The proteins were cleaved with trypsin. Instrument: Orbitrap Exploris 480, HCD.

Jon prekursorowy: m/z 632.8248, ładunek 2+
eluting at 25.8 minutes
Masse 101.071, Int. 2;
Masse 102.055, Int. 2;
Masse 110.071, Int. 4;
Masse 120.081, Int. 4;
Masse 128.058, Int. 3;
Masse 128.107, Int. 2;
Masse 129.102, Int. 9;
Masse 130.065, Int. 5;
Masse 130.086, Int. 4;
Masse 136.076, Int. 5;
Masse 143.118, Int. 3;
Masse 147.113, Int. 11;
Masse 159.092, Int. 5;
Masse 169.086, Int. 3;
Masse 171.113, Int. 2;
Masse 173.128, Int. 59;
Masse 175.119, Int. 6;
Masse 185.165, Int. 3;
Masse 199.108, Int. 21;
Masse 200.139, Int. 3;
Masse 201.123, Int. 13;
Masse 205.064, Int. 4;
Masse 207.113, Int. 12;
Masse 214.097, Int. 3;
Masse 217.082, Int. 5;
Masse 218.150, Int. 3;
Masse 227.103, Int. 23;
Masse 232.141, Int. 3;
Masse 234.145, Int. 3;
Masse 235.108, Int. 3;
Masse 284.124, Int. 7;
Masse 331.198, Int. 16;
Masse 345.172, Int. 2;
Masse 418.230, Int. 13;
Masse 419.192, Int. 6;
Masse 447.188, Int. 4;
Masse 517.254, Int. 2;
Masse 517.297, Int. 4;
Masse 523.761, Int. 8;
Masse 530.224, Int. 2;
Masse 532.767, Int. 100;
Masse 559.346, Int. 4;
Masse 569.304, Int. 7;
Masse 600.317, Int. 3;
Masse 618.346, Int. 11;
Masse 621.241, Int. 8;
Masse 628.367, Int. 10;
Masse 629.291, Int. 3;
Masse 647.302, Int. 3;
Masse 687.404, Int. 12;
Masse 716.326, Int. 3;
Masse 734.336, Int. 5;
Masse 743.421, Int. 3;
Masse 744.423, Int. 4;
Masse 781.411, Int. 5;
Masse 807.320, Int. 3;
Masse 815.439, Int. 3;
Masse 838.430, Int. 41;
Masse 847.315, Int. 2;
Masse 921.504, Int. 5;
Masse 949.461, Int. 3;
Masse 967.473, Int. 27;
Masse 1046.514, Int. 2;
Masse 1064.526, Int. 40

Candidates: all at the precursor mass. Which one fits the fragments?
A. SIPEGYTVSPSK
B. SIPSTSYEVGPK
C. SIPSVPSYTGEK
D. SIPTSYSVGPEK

Option: A; peptide: SIPEGYTVSPSK.

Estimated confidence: 0.99
Annotated peaks: 147.113 (y1) | 234.145 (y2) | 331.198 (y3) | 418.230 (y4) | 517.297 (y5) | 618.346 (y6) | 781.411 (y7) | 838.430 (y8) | 967.473 (y9) | 1064.526 (y10) | 532.767 (y10++) | 201.123 (b2) | 647.302 (b6) | 129.102 (y1-H2O) | 130.086 (y1-NH3) | 949.461 (y9-H2O) | 1046.514 (y10-H2O) | 523.761 (y10-H2O++) | 629.291 (b6-H2O) | 173.128 (a2) | 199.108 (internal PE-CO) | 227.103 (internal PE) | 284.124 (internal PEG) | 447.188 (internal PEGY) | 102.055 (immonium E) | 136.076 (immonium Y)